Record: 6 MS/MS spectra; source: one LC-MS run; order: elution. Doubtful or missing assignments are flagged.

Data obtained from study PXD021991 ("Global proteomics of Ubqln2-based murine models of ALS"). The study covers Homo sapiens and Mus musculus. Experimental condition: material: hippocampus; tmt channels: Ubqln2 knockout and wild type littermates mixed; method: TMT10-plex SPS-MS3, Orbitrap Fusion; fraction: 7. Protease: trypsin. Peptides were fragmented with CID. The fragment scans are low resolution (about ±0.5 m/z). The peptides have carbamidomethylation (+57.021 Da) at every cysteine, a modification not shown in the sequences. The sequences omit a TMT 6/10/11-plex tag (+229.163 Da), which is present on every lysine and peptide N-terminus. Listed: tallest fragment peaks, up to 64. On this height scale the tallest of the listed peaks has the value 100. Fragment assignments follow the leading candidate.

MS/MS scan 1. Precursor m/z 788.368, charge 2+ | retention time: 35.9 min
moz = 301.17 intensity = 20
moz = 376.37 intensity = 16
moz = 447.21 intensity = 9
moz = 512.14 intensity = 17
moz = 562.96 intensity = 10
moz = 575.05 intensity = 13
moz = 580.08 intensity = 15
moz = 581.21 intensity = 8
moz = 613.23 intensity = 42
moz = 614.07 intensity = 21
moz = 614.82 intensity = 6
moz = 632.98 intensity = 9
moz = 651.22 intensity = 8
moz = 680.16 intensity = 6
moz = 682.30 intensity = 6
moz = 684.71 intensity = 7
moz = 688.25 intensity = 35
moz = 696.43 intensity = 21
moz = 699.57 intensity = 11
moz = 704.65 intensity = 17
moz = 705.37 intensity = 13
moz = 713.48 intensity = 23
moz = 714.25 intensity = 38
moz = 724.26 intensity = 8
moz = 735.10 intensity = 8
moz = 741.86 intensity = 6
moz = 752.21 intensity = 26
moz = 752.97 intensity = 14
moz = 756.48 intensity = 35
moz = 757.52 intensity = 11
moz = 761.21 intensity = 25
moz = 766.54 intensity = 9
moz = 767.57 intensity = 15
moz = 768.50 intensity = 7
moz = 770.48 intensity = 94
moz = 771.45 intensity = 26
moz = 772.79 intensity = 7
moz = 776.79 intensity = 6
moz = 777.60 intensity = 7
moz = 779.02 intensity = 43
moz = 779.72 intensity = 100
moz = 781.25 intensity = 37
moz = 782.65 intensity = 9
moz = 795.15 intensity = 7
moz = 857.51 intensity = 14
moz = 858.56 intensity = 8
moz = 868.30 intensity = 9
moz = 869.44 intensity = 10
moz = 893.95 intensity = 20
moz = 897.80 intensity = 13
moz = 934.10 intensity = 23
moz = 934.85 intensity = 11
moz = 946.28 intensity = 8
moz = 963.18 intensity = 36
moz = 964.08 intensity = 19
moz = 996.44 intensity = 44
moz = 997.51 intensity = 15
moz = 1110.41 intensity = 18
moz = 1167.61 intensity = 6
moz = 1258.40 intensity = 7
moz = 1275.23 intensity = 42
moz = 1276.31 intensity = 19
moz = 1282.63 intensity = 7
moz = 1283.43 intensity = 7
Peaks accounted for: 996.44 -> b_9; 779.02 -> parent-H2O²⁺; 613.23 -> b_4; 1275.23 -> y_14; 781.25 -> b_6; 963.18 -> y_11; 614.07 -> b_4+i; 301.17 -> b_1; 1276.31 -> y_14+i; 964.08 -> y_11+i; 1110.41 -> b_10; 512.14 -> b_3; 997.51 -> b_9+i; 580.08 -> y_6; 562.96 -> y_6-NH3; 868.30 -> b_7; 651.22 -> y_7; 946.28 -> y_11-NH3; 1258.40 -> y_14-NH3; 795.15 -> y_9; 1282.63 -> b_12; 682.30 -> a_5; 1167.61 -> b_11
Top candidate: APNTPASGANGDGSM (secure, 99%)
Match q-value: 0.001
From protein: Protease 1 (P15636)
Precursor neutral mass: 1574.721 Da

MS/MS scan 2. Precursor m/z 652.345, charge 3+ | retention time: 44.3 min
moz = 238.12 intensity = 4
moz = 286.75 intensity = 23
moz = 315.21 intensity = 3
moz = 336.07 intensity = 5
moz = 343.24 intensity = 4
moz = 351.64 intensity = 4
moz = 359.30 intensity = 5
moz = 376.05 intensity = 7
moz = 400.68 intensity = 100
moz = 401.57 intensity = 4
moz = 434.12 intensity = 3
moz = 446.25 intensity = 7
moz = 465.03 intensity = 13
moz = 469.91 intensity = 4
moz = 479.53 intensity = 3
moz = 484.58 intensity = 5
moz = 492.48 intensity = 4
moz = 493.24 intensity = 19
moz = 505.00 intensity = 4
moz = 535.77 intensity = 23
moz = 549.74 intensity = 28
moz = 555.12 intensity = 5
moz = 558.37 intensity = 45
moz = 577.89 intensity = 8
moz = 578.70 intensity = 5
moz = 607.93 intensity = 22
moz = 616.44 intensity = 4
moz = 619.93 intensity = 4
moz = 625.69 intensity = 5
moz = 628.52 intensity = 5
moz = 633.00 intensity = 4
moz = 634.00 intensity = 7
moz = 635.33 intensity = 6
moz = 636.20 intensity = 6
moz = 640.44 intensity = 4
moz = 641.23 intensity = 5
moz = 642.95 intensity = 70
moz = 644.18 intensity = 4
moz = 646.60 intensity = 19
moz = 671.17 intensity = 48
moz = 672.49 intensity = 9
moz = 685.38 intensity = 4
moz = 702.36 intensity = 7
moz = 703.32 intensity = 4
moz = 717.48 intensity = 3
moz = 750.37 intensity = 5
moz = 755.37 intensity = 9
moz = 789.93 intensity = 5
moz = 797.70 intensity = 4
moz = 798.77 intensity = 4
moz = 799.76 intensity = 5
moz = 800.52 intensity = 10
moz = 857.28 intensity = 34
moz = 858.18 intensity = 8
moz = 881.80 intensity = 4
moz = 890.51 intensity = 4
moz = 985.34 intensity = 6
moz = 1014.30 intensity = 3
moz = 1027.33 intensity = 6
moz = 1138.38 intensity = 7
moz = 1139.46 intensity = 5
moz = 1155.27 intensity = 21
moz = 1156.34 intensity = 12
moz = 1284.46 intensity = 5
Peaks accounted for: 400.68 -> b_5²⁺ or y_7²⁺; 642.95 -> b_10²⁺; 671.17 -> y_6; 857.28 -> y_8; 549.74 -> b_8²⁺; 286.75 -> b_3²⁺; 1155.27 -> y_11 or b_9; 493.24 -> b_7²⁺; 646.60 -> parent-H2O³⁺; 465.03 -> b_6²⁺; 800.52 -> b_5 or y_7; 755.37 -> b_12²⁺; 858.18 -> y_8+i; 446.25 -> y_4; 1027.33 -> y_10; 985.34 -> b_7; 1284.46 -> b_10; 555.12 -> b_3-NH3; 685.38 -> b_4
Top candidate: RADLN[Deamidated]QGIGEPQSPSR (favoured, 65%); RADLNQ[Deamidated]GIGEPQSPSR (outside chance, 35%)
The fragments leave the site open.
Precursor neutral mass: 1954.013 Da

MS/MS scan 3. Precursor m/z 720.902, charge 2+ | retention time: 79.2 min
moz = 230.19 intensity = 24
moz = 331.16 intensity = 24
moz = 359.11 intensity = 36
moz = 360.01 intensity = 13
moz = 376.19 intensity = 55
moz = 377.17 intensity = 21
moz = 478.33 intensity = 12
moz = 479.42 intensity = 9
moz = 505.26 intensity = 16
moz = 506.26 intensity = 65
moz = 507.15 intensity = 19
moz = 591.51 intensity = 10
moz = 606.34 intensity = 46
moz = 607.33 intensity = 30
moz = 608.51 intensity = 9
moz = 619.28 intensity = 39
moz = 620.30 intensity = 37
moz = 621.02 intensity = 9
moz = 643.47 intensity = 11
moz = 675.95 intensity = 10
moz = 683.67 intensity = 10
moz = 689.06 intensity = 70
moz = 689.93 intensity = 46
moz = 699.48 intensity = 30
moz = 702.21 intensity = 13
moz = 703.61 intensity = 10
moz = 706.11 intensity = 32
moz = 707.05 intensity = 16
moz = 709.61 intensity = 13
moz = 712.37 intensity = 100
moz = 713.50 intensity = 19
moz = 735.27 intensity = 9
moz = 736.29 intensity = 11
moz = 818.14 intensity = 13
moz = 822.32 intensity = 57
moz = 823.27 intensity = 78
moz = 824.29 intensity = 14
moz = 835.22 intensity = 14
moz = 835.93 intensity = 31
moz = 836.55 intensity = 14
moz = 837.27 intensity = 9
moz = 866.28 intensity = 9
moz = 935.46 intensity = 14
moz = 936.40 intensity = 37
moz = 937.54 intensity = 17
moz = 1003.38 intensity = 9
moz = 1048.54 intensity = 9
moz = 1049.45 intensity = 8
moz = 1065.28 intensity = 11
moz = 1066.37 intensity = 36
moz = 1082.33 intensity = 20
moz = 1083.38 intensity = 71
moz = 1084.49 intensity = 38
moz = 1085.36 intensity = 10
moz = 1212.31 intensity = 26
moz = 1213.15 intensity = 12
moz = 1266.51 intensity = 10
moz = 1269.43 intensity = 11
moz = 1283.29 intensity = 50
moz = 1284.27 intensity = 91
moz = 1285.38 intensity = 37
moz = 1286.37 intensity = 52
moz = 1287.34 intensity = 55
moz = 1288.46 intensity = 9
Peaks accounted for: 506.26 -> b_2; 822.32 -> y_5; 376.19 -> y_1; 606.34 -> y_3; 619.28 -> b_3; 936.40 -> b_6; 359.11 -> b_1; 331.16 -> a_1; 507.15 -> b_2+i; 937.54 -> b_6+i; 505.26 -> y_2; 935.46 -> y_6; 835.22 -> b_5; 478.33 -> a_2; 735.27 -> y_4
Top candidate: Q[Deamidated]FLSETEK (secure, 99%)
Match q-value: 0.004
Precursor neutral mass: 1439.789 Da

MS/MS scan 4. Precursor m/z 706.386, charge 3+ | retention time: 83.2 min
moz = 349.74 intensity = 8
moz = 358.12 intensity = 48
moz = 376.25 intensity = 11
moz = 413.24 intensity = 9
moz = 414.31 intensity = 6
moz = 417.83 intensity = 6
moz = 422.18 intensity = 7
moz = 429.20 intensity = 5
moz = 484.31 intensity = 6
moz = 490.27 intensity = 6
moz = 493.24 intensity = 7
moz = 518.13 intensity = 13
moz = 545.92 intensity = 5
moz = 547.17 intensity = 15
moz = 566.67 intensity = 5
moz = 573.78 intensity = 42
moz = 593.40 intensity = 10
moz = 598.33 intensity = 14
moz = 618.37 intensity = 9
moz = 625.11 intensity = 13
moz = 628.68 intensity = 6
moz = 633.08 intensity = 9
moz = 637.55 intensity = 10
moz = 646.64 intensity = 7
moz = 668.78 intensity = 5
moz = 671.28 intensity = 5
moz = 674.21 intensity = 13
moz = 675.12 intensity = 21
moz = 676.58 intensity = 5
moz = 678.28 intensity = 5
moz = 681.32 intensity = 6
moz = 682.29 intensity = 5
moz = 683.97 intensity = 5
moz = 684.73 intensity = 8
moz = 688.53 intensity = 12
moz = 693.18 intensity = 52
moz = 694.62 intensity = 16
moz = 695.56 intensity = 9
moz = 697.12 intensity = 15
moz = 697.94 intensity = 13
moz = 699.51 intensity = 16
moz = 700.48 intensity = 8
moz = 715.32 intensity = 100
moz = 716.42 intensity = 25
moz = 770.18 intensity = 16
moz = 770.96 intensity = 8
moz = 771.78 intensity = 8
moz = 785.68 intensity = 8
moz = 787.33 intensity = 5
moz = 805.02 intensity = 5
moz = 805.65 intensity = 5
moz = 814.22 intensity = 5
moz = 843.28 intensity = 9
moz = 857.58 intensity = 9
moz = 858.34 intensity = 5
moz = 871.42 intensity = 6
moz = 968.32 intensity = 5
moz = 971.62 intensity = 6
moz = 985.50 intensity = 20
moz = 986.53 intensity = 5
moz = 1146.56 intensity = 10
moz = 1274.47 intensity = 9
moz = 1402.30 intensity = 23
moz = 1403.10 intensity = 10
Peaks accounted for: 715.32 -> y_5; 693.18 -> b_11-H2O²⁺; 358.12 -> y_1-H2O or y_5²⁺; 573.78 -> b_9²⁺; 716.42 -> y_5+i; 699.51 -> b_5; 547.17 -> y_3; 598.33 -> b_4; 674.21 -> y_10²⁺; 376.25 -> y_1; 1146.56 -> b_9; 857.58 -> b_7; 618.37 -> y_4; 1274.47 -> b_10; 843.28 -> y_6 or y_14-H2O²⁺; 785.68 -> b_13²⁺; 422.18 -> y_6²⁺; 871.42 -> b_15²⁺; 490.27 -> y_2; 971.62 -> y_7; 681.32 -> b_5-H2O
Top candidate: ALLATASQ[Deamidated]CQQPAGNK (favoured, 70%); ALLATASQCQ[Deamidated]QPAGNK (outside chance, 30%)
The fragments leave the site open.
From protein: Adenylyl cyclase-associated protein 1 (Cap1, P40124)
Precursor neutral mass: 2116.136 Da

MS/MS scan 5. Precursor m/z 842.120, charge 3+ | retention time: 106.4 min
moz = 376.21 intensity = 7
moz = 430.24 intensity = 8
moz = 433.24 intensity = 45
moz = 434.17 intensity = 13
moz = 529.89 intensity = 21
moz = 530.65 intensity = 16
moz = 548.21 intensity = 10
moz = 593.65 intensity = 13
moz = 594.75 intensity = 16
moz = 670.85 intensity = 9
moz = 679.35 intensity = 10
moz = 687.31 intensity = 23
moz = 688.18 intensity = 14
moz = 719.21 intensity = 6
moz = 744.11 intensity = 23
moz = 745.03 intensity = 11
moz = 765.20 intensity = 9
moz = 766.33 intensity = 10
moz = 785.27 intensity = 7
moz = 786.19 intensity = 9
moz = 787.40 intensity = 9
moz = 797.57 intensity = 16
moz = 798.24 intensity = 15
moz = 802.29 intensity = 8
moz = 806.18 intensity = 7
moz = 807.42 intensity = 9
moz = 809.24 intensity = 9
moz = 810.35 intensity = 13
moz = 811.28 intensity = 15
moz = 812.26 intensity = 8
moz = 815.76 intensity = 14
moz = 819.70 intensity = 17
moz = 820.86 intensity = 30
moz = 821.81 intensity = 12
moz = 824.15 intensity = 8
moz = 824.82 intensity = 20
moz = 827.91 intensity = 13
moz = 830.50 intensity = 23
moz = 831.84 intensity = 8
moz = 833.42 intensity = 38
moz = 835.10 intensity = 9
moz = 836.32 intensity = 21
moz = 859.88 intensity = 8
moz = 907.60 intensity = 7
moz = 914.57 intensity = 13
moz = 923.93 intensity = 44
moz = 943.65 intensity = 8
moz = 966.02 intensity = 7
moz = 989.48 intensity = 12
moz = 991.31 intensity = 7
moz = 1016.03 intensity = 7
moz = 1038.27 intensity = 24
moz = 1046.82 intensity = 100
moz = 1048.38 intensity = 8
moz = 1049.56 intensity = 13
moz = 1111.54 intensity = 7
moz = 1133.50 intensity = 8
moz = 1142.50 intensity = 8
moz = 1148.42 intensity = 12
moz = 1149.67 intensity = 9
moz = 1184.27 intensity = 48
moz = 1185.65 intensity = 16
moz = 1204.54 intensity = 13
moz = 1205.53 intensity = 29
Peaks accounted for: 1046.82 -> b_15²⁺; 433.24 -> y_2; 923.93 -> b_13²⁺; 744.11 -> b_10²⁺; 687.31 -> b_9²⁺; 836.32 -> parent-H2O³⁺; 529.89 -> b_6²⁺; 914.57 -> b_13-H2O²⁺; 434.17 -> y_2+i; 989.48 -> b_14²⁺ or y_14-H2O²⁺; 548.21 -> y_3; 679.35 -> y_4; 430.24 -> b_2; 1048.38 -> y_15²⁺; 943.65 -> b_5; 1133.50 -> y_8-H2O; 376.21 -> y_1
Top candidate: AEVGKDESVITEEMN[Deamidated]GK (probable, 95%)
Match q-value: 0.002
From protein: Band 4.1-like protein 2 (Epb41l2, O70318)
Precursor neutral mass: 2523.338 Da

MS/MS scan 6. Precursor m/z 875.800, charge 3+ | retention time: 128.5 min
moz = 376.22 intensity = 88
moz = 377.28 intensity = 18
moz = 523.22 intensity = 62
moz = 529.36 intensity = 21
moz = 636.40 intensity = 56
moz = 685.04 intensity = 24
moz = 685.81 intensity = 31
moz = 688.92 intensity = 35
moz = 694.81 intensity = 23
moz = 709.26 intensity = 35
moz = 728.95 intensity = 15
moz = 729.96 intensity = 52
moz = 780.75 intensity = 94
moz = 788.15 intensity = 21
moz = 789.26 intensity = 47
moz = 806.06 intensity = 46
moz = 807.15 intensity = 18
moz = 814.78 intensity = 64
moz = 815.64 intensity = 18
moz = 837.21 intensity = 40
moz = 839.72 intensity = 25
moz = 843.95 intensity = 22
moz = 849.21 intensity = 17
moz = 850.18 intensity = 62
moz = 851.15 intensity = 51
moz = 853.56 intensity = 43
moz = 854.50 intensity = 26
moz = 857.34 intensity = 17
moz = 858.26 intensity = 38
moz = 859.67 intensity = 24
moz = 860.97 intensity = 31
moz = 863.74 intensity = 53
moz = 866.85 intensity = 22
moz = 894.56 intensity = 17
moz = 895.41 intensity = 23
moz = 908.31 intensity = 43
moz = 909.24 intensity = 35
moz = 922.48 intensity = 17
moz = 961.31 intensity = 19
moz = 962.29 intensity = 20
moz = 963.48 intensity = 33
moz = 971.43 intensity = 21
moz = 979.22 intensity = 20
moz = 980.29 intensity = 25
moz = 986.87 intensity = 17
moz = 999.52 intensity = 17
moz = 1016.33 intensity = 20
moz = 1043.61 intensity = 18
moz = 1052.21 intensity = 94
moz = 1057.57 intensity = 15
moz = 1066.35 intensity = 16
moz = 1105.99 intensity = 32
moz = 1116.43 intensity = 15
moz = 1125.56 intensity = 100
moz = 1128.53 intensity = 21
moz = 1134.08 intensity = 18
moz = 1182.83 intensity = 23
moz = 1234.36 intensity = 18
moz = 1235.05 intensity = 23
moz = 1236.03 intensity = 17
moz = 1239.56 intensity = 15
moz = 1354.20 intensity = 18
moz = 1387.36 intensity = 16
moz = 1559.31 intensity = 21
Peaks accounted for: 1125.56 -> b_22²⁺; 780.75 -> b_15²⁺; 1052.21 -> b_21²⁺; 376.22 -> y_1; 814.78 -> b_16-H2O²⁺; 523.22 -> y_2; 729.96 -> b_14²⁺; 908.31 -> y_6; 837.21 -> y_5; 709.26 -> y_4; 859.67 -> b_17²⁺; 895.41 -> b_18²⁺; 694.81 -> b_13²⁺; 529.36 -> b_9²⁺; 1128.53 -> b_10; 979.22 -> y_7; 1016.33 -> b_20²⁺; 962.29 -> y_7-NH3; 961.31 -> y_7-H2O; 377.28 -> y_1+i; 1066.35 -> y_8; 1057.57 -> b_9; 1116.43 -> b_22-H2O²⁺
Top candidate: TVQTAAANAASTAATSAAQN[Deamidated]AFK (probable, 85%); TVQTAAANAASTAATSAAQ[Deamidated]NAFK (outside chance, 10%)
The fragments leave the site open.
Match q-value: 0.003
From protein: Secretory carrier-associated membrane protein 1 (Scamp1, Q8K021)
Precursor neutral mass: 2624.378 Da